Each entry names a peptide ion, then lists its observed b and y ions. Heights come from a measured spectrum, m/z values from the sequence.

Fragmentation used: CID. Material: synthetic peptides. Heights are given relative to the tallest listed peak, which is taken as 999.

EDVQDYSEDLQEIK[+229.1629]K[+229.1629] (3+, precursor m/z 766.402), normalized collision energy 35
245.077 | 35 b2 / 344.145 | 46 b3 /
367.270 | 244 y2(2+) / 376.276 | 197 y1 /
423.812 | 186 y3(2+) / 472.204 | 35 b4 /
488.334 | 279 y4(2+) / 552.363 | 267 y5(2+) /
587.231 | 81 b5 / 608.905 | 256 y6(2+) /
666.419 | 279 y7(2+) / 730.940 | 279 y8(2+) /
733.534 | 174 y2 / 750.294 | 105 b6 /
774.456 | 755 y9(2+) / 837.326 | 46 b7 /
846.618 | 46 y3 / 855.988 | 720 y10(2+) /
913.501 | 999 y11(2+) / 961.465 | 81 b14(2+) /
966.369 | 23 b8 / 975.660 | 23 y4 /
977.530 | 302 y12(2+) / 1027.065 | 58 y13(2+) /
1081.396 | 23 b9 / 1194.480 | 23 b10 /
1322.538 | 12 b11 / 1451.581 | 12 b12 /
1564.665 | 23 b13

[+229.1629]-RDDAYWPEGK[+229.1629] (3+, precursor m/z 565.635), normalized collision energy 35
193.639 | 10 b1(2+) / 251.153 | 60 b2(2+) /
308.666 | 350 b3(2+) / 330.200 | 400 y4(2+) /
344.185 | 50 b4(2+) / 376.276 | 60 y1 /
423.240 | 50 y5(2+) / 425.716 | 260 b5(2+) /
433.297 | 450 y2 / 501.298 | 30 b2 /
504.771 | 440 y6(2+) / 518.756 | 619 b6(2+) /
616.325 | 30 b3 / 631.804 | 190 b8(2+) /
659.393 | 999 y4 / 660.315 | 310 b9(2+) /
687.362 | 20 b4 / 845.472 | 50 y5 /
850.426 | 190 b5 / 1008.535 | 50 y6 /
1036.505 | 210 b6 / 1079.572 | 70 y7 /
1194.599 | 10 y8

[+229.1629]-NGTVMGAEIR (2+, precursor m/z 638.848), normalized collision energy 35
288.203 | 649 y2 / 344.213 | 120 b1 /
401.235 | 60 b2 / 417.246 | 20 y3 /
467.245 | 20 y9(2+) / 488.283 | 30 y4 /
502.282 | 100 b3 / 545.304 | 60 y5 /
601.351 | 180 b4 / 676.345 | 80 y6 /
732.391 | 150 b5 / 775.413 | 90 y7 /
789.413 | 120 b6 / 860.450 | 150 b7 /
876.461 | 40 y8 / 933.482 | 170 y9 /
989.492 | 999 b8 / 1102.576 | 170 b9

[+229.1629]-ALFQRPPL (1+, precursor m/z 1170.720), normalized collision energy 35
414.291 | 140 b2 / 482.309 | 20 y4 /
561.360 | 230 b3 / 610.367 | 10 y5 /
689.418 | 300 b4 / 757.436 | 30 y6 /
845.519 | 999 b5 / 870.520 | 30 y7 /
942.572 | 20 b6 / 1039.625 | 140 b7

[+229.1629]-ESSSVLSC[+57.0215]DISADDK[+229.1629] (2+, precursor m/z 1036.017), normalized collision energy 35
359.213 | 90 b1 / 376.276 | 629 y1 /
446.245 | 80 b2 / 491.303 | 569 y2 /
533.277 | 110 b3 / 606.330 | 130 y3 /
620.309 | 350 b4 / 677.367 | 130 y4 /
719.377 | 539 b5 / 764.399 | 380 y5 /
832.461 | 579 b6 / 877.483 | 799 y6 /
919.493 | 210 b7 / 992.510 | 180 y7 /
1079.524 | 50 b8 / 1152.540 | 230 y8 /
1194.551 | 999 b9 / 1239.572 | 569 y9 /
1307.635 | 260 b10 / 1352.656 | 440 y10 /
1394.667 | 90 b11 / 1451.725 | 80 y11 /
1465.704 | 80 b12 / 1538.757 | 90 y12 /
1580.731 | 450 b13 / 1625.789 | 60 y13 /
1695.758 | 500 b14 / 1712.821 | 120 y14

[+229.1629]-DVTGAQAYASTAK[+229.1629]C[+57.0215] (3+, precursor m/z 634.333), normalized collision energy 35
345.197 | 118 b1 / 354.699 | 39 y4(2+) /
398.215 | 39 y5(2+) / 433.734 | 39 y6(2+) /
444.266 | 39 b2 / 515.265 | 39 y7(2+) /
536.306 | 999 y2 / 545.313 | 216 b3 /
550.784 | 78 y8(2+) / 602.335 | 255 b4 /
607.344 | 960 y3 / 614.813 | 372 y9(2+) /
650.332 | 39 y10(2+) / 673.372 | 98 b5 /
678.843 | 78 y11(2+) / 708.391 | 176 y4 /
729.366 | 157 y12(2+) / 778.901 | 176 y13(2+) /
795.423 | 255 y5 / 801.430 | 39 b6 /
861.975 | 372 b13(2+) / 866.460 | 118 y6 /
872.468 | 725 b7 / 1035.531 | 39 b8 /
1106.568 | 39 b9

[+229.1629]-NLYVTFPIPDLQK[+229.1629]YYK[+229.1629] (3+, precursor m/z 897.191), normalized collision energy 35
344.213 | 180 b1 / 376.276 | 120 y1 /
457.297 | 270 b2 / 530.334 | 80 y4(2+) /
539.339 | 110 y2 / 594.363 | 60 y5(2+) /
620.361 | 480 b3 / 650.905 | 999 y6(2+) /
702.402 | 210 y3 / 708.419 | 20 y7(2+) /
719.429 | 400 b4 / 756.945 | 909 y8(2+) /
813.487 | 60 y9(2+) / 820.477 | 360 b5 /
862.013 | 689 y10(2+) / 935.548 | 200 y11(2+) /
967.545 | 380 b6 / 986.071 | 539 y12(2+) /
994.585 | 150 b13(2+) / 1035.606 | 380 y13(2+) /
1059.660 | 110 y4 / 1064.598 | 40 b7 /
1076.116 | 110 b14(2+) / 1117.137 | 350 y14(2+) /
1157.648 | 120 b15(2+) / 1173.679 | 130 y15(2+) /
1177.682 | 230 b8 / 1187.719 | 60 y5 /
1300.803 | 60 y6 / 1389.762 | 180 b10 /
1415.830 | 30 y7 / 1512.883 | 320 y8 /
1625.967 | 20 y9 / 1630.904 | 10 b12 /
1723.019 | 100 y10 / 1971.135 | 10 y12

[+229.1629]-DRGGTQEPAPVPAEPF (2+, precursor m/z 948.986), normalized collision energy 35
345.197 | 338 b1 / 392.182 | 16 y3 /
501.298 | 81 b2 / 535.775 | 32 b8(2+) /
558.320 | 32 b3 / 560.271 | 226 y5 /
571.294 | 113 b9(2+) / 615.341 | 48 b4 /
619.820 | 64 b10(2+) / 659.340 | 32 y6 /
669.354 | 467 b11(2+) / 716.389 | 32 b5 /
717.881 | 64 b12(2+) / 753.399 | 306 b13(2+) /
756.393 | 81 y7 / 776.891 | 81 y15(2+) /
817.920 | 999 b14(2+) / 827.430 | 64 y8 /
844.447 | 129 b6 / 866.447 | 354 b15(2+) /
924.483 | 145 y9 / 973.490 | 290 b7 /
1053.525 | 16 y10 / 1070.543 | 32 b8 /
1141.580 | 322 b9 / 1238.633 | 16 b10 /
1337.701 | 854 b11 / 1339.653 | 32 y13 /
1505.791 | 48 b13 / 1552.775 | 64 y15 /
1634.834 | 177 b14

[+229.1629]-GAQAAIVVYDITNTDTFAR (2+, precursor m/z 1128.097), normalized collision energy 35
358.229 | 60 b2 / 486.287 | 310 b3 /
494.272 | 370 y4 / 557.324 | 340 b4 /
577.278 | 10 y10(2+) / 609.299 | 40 y5 /
628.362 | 749 b5 / 710.347 | 50 y6 /
741.446 | 739 b6 / 757.878 | 10 y13(2+) /
814.420 | 10 y14(2+) / 824.390 | 130 y7 /
840.514 | 899 b7 / 885.457 | 20 y16(2+) /
925.437 | 220 y8 / 939.582 | 539 b8 /
949.486 | 10 y17(2+) / 1038.521 | 999 y9 /
1102.646 | 190 b9 / 1153.548 | 250 y10 /
1217.673 | 749 b10 / 1316.612 | 619 y11 /
1330.757 | 170 b11 / 1415.680 | 719 y12 /
1431.804 | 100 b12 / 1514.749 | 849 y13 /
1545.847 | 60 b13 / 1627.833 | 350 y14 /
1646.895 | 40 b14 / 1698.870 | 300 y15 /
1761.922 | 320 b15 / 1769.907 | 160 y16 /
1862.970 | 20 b16 / 1897.965 | 90 y17 /
1969.003 | 30 y18

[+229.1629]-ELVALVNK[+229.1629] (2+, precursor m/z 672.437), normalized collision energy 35
359.213 | 509 b1 / 376.276 | 230 y1 /
472.297 | 699 b2 / 490.319 | 639 y2 /
571.365 | 889 b3 / 589.387 | 669 y3 /
642.402 | 789 b4 / 702.471 | 509 y4 /
755.486 | 649 b5 / 773.508 | 999 y5 /
854.555 | 440 b6 / 872.577 | 490 y6 /
968.598 | 140 b7 / 985.661 | 380 y7

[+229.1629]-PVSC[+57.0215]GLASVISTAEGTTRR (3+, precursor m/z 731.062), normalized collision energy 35
295.672 | 170 y5(2+) / 327.223 | 20 b1 /
331.220 | 30 y2 / 360.193 | 20 y6(2+) /
395.712 | 20 y7(2+) / 426.291 | 150 b2 /
432.268 | 30 y3 / 446.236 | 50 y8(2+) /
489.752 | 170 y9(2+) / 513.323 | 120 b3 /
533.315 | 40 y4 / 546.294 | 100 y10(2+) /
590.337 | 120 y5 / 595.828 | 100 y11(2+) /
639.344 | 120 y12(2+) / 673.354 | 779 b4 /
674.863 | 999 y13(2+) / 719.379 | 120 y6 /
759.915 | 90 y15(2+) / 790.417 | 210 y7 /
839.931 | 90 y16(2+) / 843.460 | 250 b6 /
883.447 | 320 y17(2+) / 891.464 | 160 y8 /
914.497 | 140 b7 / 932.981 | 160 y18(2+) /
978.496 | 70 y9 / 1001.529 | 160 b8 /
1009.033 | 589 b18(2+) / 1091.580 | 40 y10 /
1100.597 | 110 b9 / 1190.649 | 40 y11 /
1213.681 | 50 b10 / 1277.681 | 10 y12 /
1300.713 | 10 b11 / 1601.841 | 50 b14

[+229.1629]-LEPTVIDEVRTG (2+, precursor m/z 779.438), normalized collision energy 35
333.188 | 20 y3 / 343.254 | 290 b1 /
432.257 | 679 y4 / 444.743 | 210 y8(2+) /
472.297 | 739 b2 / 495.267 | 20 y9(2+) /
543.793 | 60 y10(2+) / 561.299 | 829 y5 /
569.350 | 40 b3 / 608.314 | 20 y11(2+) /
670.397 | 130 b4 / 676.326 | 120 y6 /
691.398 | 559 b10(2+) / 741.922 | 320 b11(2+) /
769.466 | 190 b5 / 789.410 | 80 y7 /
882.550 | 220 b6 / 888.479 | 50 y8 /
989.526 | 40 y9 / 997.577 | 929 b7 /
1086.579 | 999 y10 / 1126.619 | 589 b8 /
1215.622 | 250 y11 / 1225.688 | 80 b9